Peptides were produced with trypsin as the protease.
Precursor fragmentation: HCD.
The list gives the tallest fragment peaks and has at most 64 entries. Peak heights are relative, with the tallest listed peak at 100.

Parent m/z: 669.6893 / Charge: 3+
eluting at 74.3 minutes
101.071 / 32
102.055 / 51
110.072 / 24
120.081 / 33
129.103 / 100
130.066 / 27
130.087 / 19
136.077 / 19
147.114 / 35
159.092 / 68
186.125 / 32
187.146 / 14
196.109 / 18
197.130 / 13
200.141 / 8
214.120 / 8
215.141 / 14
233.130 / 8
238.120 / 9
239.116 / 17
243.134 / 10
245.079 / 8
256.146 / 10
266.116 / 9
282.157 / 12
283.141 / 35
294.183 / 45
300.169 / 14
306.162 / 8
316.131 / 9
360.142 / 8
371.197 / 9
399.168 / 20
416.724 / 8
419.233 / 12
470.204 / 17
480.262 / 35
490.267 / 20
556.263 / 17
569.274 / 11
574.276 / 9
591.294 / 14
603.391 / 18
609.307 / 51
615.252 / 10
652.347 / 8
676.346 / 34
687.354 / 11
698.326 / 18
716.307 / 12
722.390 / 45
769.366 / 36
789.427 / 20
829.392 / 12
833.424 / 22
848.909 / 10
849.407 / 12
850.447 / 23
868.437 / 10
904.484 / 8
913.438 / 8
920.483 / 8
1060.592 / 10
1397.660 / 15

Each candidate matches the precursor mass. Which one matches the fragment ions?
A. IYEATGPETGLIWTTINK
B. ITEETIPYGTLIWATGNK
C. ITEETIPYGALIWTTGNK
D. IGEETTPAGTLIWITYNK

Candidate B, ITEETIPYGTLIWATGNK. Matched fragment ions of the b and y series: 1 for A, 9 for B, 6 for C and 1 for D.

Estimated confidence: confident
What each peak is: y1-H2O at 129.103 | W immonium at 159.092 | E immonium at 102.055 | y1 at 147.114 | y6 at 676.346 | y5 at 490.267 | y7 at 789.427 | y1-NH3 at 130.087 | Y immonium at 136.077 | b5-H2O at 556.263 | a2 at 187.146 | y3-H2O at 300.169 | b2 at 215.141 | b2-H2O at 197.130 | y4 at 419.233 | b6 at 687.354 | y10 at 1060.592 | b5 at 574.276 | internal TEE at 360.142 | y12-NH3^2 at 652.347